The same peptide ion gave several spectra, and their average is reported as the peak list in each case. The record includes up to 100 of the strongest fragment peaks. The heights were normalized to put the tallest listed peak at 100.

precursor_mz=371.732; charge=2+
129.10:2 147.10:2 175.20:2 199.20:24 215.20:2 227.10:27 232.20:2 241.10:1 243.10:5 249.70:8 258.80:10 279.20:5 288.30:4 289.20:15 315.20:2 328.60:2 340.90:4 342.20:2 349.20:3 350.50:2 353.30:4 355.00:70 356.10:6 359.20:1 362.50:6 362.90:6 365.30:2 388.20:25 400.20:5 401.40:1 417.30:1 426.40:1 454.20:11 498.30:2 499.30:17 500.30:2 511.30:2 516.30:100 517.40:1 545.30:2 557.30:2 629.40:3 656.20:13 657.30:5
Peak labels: 289.20 y3, 388.20 y4, 516.30 y5, 258.80 y5++, 629.40 y6, 227.10 b2, 355.00 b3, 454.20 b4, 499.30 y5-NH3, 199.20 a2, 362.90 precursor-H2O++, 356.10 b3 13C, 500.30 y5-NH3 13C, 517.40 y5 13C
Top hit: IIQVGGR
Confidence in the match: confident
Other possibilities: none
Modified residues: none
Protein: C-1-tetrahydrofolate synthase, cytoplasmic (SPBC839.16, Q8WZJ7)
Location: 38-44
Stretches of unproven order: G5-R7

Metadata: The biological material was derived from Schizosaccharomyces pombe. The technique used to fragment the peptides was CID. Fragment tolerance: 0.5 m/z.